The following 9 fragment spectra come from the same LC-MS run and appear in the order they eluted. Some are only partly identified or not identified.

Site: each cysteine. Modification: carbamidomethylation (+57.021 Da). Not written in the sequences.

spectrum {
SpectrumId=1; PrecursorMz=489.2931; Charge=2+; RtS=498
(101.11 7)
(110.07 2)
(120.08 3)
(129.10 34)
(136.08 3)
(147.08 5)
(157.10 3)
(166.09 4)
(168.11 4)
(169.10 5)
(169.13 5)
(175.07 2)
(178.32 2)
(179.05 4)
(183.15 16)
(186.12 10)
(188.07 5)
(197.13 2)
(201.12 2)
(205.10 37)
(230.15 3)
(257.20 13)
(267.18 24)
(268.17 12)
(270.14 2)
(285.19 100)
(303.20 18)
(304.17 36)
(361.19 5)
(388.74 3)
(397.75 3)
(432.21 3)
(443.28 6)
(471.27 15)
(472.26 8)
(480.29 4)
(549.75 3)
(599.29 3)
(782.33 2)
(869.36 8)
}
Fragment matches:
166.09,y1 +F
397.75,b7-H2O²⁺
480.29,p-H2O²⁺
101.11,imm K
120.08,imm F
Best hit: QQVKTKVF (confidence 40%)

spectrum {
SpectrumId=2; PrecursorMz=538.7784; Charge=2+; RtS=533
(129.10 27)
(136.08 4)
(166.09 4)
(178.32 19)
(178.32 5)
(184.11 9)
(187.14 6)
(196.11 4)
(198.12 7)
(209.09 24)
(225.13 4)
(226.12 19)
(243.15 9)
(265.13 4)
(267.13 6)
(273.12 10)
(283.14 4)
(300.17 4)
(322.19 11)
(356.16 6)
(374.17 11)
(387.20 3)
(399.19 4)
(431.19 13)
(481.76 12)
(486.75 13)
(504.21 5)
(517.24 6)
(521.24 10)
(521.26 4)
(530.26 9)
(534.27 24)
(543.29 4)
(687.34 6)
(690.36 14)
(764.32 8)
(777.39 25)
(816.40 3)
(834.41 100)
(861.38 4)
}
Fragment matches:
166.09,y1 +F
322.19,y2 +R
534.27,y4 +PD
690.36,y6 +GV
777.39,y7 +S
834.41,y8 +G
481.76,y9²⁺ +K
243.15,b2 +NK
300.17,b3 +G
387.20,b4 +S
543.29,b6 +GV
517.24,y4-NH3
816.40,y8-H2O
225.13,b2-H2O
226.12,b2-NH3
283.14,b3-NH3
530.26,p-NH3²⁺
Best hit: NKGSGVPDRF (confidence 99%)
Elemental formula: C46H73N15O15; Cleavages seen: 7 of 9

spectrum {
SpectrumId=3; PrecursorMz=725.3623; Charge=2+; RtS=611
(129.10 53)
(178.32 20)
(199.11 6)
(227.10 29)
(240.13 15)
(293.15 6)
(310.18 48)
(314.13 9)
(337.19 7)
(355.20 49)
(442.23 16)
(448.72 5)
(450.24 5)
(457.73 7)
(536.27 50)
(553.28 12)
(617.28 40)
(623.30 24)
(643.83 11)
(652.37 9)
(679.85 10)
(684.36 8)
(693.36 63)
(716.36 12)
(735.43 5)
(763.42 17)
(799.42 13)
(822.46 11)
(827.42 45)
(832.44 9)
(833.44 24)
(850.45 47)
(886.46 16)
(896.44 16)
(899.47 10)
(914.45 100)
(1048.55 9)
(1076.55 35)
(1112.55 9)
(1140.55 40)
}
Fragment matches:
310.18,y2 +KY
536.27,y4 +PE
623.30,y5 +S
833.44,y7 +PL
617.28,b5
827.42,b7 +PL
914.45,b8 +S
457.73,b8²⁺
1140.55,b10 +PE
293.15,y2-NH3
553.28,b5-CH4SO
763.42,b7-CH4SO
850.45,b8-CH4SO
896.44,b8-H2O
448.72,b8-H2O²⁺
1076.55,b10-CH4SO
799.42,a7
886.46,a8
1112.55,a10
693.36,p-CH4SO²⁺
716.36,p-H2O²⁺
199.11,internal PE-CO
227.10,internal PE
314.13,internal SPE
337.19,internal PEK-H2O
355.20,internal PEK
442.23,internal SPEK
652.37,internal PLSPEK
Best hit: M(+15.99)QRGQPLSPEKY (confidence 90%)
Elemental formula: C62H100N18O20S; Cleavages seen: 4 of 11

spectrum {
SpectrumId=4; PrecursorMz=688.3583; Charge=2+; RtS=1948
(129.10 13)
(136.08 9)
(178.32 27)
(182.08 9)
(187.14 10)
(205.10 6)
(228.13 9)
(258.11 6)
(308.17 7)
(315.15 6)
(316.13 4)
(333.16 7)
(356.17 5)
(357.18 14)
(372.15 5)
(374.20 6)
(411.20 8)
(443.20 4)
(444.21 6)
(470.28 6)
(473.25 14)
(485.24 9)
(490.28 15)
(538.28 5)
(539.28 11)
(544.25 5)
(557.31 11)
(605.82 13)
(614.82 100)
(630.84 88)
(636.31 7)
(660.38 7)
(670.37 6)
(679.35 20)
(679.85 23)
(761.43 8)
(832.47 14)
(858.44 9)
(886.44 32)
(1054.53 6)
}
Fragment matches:
490.28,y4
660.38,y6 +GI
761.43,y7 +T
832.47,y8 +A
630.84,y12²⁺
544.25,b5
886.44,b9
1054.53,b11 +PA
605.82,b12²⁺ +R
473.25,y4-NH3
858.44,a9
679.35,p-H2O²⁺
679.85,p-NH3²⁺
Best hit: DASNRATGIPARF (confidence 99%)
Elemental formula: C58H94N20O19; Cleavages seen: 7 of 12

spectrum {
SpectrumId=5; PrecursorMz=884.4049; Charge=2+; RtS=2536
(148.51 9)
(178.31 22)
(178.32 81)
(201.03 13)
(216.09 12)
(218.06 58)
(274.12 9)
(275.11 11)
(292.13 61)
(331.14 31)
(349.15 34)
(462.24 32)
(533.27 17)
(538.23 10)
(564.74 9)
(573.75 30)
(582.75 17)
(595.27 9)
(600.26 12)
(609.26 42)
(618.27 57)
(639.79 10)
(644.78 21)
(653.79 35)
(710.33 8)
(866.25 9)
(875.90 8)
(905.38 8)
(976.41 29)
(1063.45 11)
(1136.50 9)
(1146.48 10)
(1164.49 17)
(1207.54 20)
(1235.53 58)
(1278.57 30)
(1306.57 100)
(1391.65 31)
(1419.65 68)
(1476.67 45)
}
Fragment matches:
292.13,y2 +CL
349.15,y3 +G
462.24,y4 +L
533.27,y5 +A
976.41,b9
1063.45,b10 +S
1164.49,b11 +T
582.75,b11²⁺
1235.53,b12 +A
618.27,b12²⁺
1306.57,b13 +A
653.79,b13²⁺
1419.65,b14 +L
710.33,b14²⁺
1476.67,b15 +G
274.12,y2-H2O
331.14,y3-H2O
1146.48,b11-H2O
573.75,b11-H2O²⁺
609.26,b12-H2O²⁺
644.78,b13-H2O²⁺
1136.50,a11
1207.54,a12
1278.57,a13
1391.65,a14
218.06,internal GC
Best hit: APCSRSTSESTAALGCL (confidence 90%)
Elemental formula: C69H118N22O28S2; Cleavages seen: 7 of 16

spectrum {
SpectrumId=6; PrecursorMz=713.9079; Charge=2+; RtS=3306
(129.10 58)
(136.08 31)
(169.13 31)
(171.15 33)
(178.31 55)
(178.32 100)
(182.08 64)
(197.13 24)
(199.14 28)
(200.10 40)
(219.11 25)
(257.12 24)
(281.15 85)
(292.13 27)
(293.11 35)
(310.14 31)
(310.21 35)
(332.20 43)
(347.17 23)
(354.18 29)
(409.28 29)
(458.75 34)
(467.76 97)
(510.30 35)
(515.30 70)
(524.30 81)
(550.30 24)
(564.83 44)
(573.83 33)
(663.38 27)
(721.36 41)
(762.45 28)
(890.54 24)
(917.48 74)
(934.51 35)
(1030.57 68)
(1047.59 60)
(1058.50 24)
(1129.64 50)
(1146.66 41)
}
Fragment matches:
182.08,y1 +Y
281.15,y2 +V
257.12,b2 +QQ
934.51,b9
467.76,b9²⁺
1047.59,b10 +L
524.30,b10²⁺
1146.66,b11 +V
573.83,b11²⁺
721.36,b7-NH3
917.48,b9-NH3
458.75,b9-H2O²⁺
1030.57,b10-NH3
515.30,b10-H2O²⁺
1129.64,b11-NH3
564.83,b11-H2O²⁺
169.13,internal PV-CO
171.15,internal VV-CO
197.13,internal PV
199.14,internal VV
200.10,internal QA
310.21,internal PVL
354.18,internal PGQA
409.28,internal PVLV
550.30,internal PGQAPV
136.08,imm Y
Best hit: QQKPGQAPVLVVY (confidence 90%)
Elemental formula: C66H107N17O18; Cleavages seen: 5 of 12

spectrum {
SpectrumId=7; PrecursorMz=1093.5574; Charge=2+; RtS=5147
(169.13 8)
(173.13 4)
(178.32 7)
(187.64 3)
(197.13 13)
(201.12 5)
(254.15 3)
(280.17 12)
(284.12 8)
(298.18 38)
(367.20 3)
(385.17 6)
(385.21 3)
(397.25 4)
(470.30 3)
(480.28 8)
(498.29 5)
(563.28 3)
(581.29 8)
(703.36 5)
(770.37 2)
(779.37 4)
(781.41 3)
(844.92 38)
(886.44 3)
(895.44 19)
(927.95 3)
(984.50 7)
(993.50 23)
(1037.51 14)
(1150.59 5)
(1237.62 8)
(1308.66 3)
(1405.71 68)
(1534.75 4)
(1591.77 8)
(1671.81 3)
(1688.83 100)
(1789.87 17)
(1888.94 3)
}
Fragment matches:
1037.51,y9
1150.59,y10 +I
1237.62,y11 +S
1308.66,y12 +A
1405.71,y13 +P
703.36,y13²⁺
1534.75,y14 +E
1591.77,y15 +G
1688.83,y16 +P
844.92,y16²⁺
1789.87,y17 +T
895.44,y17²⁺
1888.94,y18 +V
993.50,y19²⁺ +P
201.12,b2 +SL
298.18,b3 +P
397.25,b4 +V
498.29,b5 +T
781.41,b8 +PGE
927.95,b18²⁺
1671.81,y16-NH3
886.44,y17-H2O²⁺
984.50,y19-H2O²⁺
280.17,b3-H2O
480.28,b5-H2O
173.13,a2
470.30,a5
169.13,internal PV-CO
197.13,internal PV
284.12,internal PGE
385.17,internal TPGE
581.29,internal PVTPGE
Best hit: SLPVTPGEPASISCRSSQSLL (confidence 99%)
Elemental formula: C92H156N26O33S; Cleavages seen: 12 of 20

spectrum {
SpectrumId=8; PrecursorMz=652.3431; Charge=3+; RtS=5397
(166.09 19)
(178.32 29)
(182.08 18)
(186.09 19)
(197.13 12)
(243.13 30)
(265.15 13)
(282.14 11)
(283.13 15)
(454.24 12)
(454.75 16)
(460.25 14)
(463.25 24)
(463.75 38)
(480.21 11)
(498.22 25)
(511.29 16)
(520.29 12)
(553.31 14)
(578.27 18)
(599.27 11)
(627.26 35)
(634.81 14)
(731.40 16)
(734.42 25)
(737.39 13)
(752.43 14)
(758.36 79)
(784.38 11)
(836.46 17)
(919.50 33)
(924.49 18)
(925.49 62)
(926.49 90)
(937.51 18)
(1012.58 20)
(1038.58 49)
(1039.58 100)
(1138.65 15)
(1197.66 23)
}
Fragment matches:
758.36,y7
186.09,b2 +GQ
553.31,b6
737.39,b8 +PS
836.46,b9 +V
937.51,b10 +T
1197.66,b12 +LF
243.13,y2-H2O
919.50,b10-H2O
460.25,b10-H2O²⁺
282.14,internal PPS
498.22,internal PPSSE
627.26,internal PPSSEE
Best hit: GQPKAAPSVTLFPPSSEEL (confidence 90%)
Elemental formula: C88H139N21O29; Cleavages seen: 6 of 18

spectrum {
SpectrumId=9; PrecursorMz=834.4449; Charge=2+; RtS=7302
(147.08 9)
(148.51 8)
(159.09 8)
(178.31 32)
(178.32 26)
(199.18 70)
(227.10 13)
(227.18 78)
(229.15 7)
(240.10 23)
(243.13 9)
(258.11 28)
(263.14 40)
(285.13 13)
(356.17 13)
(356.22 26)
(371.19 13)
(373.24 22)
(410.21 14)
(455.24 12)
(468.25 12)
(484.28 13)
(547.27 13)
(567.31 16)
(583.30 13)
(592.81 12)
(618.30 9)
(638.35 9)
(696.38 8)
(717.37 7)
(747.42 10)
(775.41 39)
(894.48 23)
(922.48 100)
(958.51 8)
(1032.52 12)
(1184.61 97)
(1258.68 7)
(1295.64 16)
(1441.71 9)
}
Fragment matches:
263.14,y2 +PF
410.21,y3 +F
547.27,y4 +H
618.30,y5 +A
717.37,y6 +V
958.51,y8 +IQ
1184.61,y10 +PE
592.81,y10²⁺
1441.71,y12 +EQ
227.18,b2 +LL
356.22,b3 +E
484.28,b4 +Q
1258.68,b11
1295.64,y11-NH3
199.18,a2
227.10,internal PE
240.10,internal EQ-H2O
243.13,internal LE
258.11,internal EQ
285.13,internal HF
356.17,internal AHF
371.19,internal LEQ
455.24,internal VAHF
468.25,internal LEQP
567.31,internal PEIQV
638.35,internal PEIQVA
Best hit: LLEQPEIQVAHFPF (confidence 99%)
Elemental formula: C80H118N18O21; Cleavages seen: 9 of 13

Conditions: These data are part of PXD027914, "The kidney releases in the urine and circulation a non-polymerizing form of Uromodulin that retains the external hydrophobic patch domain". Taxon: Homo sapiens. Immunoprecipitation with anti-THP+EHP antibody; urea denaturation, TCEP reduction, chloroacetamide alkylation, PNGase F deglycosylation, trypsin/LysC or chymotrypsin digestion, C18 cleanup; Orbitrap Fusion Lumos (CID or EThcD) or Exploris 480 with FAIMS. Experimental condition: method: Orbitrap Fusion Lumos, chymotrypsin digest, EThcD. Proteins were cut into peptides with chymotrypsin. Frag. method: HCD.